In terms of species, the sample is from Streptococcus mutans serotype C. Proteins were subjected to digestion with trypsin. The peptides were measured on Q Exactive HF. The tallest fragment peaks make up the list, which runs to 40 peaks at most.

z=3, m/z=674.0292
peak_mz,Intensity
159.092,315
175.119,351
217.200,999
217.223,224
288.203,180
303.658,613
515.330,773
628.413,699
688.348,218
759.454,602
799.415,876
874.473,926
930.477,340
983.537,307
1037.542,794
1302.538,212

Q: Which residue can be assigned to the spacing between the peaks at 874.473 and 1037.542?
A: Peak-to-peak difference 163.069; matches tyrosine (Y), residue mass 163.063.

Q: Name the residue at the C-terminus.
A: It is arginine (R).

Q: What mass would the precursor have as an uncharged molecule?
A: Result 2019.066 Da; calc: (m/z − 1.00728) × 3.

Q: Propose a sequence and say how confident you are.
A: KELAELDLAYDMLNLLR - 99%

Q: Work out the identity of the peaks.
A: 874.473 y7, 799.415 b7, 1037.542 y8, 515.330 y4, 628.413 y5, 759.454 y6, 175.119 y1, 983.537 b9, 288.203 y2

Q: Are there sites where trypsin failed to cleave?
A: It contains 1, located after K1.

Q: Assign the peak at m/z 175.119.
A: The ion y1 accounts for m/z 175.119: the last residue (R), charge 1+.